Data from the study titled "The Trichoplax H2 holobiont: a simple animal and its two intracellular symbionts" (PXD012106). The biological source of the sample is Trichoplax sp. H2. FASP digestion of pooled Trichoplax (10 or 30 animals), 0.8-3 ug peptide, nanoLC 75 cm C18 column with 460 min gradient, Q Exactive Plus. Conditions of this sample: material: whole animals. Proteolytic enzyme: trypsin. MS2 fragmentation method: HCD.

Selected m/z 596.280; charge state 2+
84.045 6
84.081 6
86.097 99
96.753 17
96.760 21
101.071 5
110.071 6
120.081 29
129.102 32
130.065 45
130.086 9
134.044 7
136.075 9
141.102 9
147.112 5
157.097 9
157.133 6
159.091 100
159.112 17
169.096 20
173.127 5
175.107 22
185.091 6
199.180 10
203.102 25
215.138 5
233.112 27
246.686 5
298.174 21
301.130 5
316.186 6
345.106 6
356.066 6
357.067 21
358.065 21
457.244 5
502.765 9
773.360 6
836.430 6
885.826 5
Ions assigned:
- 134.044: y1+
- 233.112: y2+
- 203.102: b2+
- 316.186: b3+
- 773.360: b7+
- 185.091: b2-H2O+
- 298.174: b3-H2O+
- 175.107: a2+
- 215.138: internal TI
- 301.130: internal NW
- 345.106: internal DDN
- 86.097: Imm-L/I
- 159.091: Imm-W
Leading candidate: TTIIDDNWVD
Reliability: very strong, 99%
Runners-up: none close
Matched intensity: 49%; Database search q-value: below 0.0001; Protein match: Glutamine synthetase (TRIADDRAFT_49883, B3RP27)